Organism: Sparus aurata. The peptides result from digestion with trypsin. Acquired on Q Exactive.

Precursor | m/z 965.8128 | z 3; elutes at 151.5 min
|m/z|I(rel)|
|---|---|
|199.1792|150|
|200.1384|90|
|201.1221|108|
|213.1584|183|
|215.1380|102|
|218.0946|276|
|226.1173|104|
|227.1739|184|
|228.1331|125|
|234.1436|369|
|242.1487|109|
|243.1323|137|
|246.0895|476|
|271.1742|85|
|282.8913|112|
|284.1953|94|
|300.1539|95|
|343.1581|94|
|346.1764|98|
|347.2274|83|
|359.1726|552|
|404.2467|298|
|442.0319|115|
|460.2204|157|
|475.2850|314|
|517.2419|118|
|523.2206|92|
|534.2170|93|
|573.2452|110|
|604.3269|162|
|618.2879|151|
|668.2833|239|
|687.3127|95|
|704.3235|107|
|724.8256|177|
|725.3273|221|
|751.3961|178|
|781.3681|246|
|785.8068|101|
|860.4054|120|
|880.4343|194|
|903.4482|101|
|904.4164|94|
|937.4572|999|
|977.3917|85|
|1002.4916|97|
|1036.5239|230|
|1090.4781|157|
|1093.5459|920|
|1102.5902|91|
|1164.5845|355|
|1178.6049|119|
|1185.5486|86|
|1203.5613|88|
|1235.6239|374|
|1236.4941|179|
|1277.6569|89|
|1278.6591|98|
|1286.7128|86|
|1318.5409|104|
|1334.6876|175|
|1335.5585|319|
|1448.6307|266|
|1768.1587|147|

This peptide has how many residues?
29 residues.

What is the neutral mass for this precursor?
Multiplying (m/z − 1.00728) by 3 gives a neutral mass of 2894.417 Da.

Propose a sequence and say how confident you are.
NMITGTSQADC[Carbamidomethyl]GVLIVAAGVGEFEAGISK [high]

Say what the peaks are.
  937.4572 y9
  1093.5459 y11
  359.1726 b3
  246.0895 b2
  1235.6239 y13
  234.1436 y2
  1164.5845 y12
  1335.5585 b13
  475.2850 y5
  404.2467 y4
  218.0946 a2
  1448.6307 b14
  1036.5239 y10
  880.4343 y8
  227.1739 int(LI)
  213.1584 int(VL)
  1236.4941 b12
  751.3961 y7
  1334.6876 y14
  604.3269 y6
  460.2204 b4
  618.2879 b6
  199.1792 int(LI-28)
  228.1331 int(AGV)
  517.2419 b5
  242.1487 int(VAA)
  201.1221 int(IS)
  1318.5409 b13-17
  215.1380 int(IT)
  346.1764 int(MIT)
  687.3127 b7-18
  904.4164 b9
  343.1581 int(GVGE)
  284.1953 int(IVA)
  347.2274 y3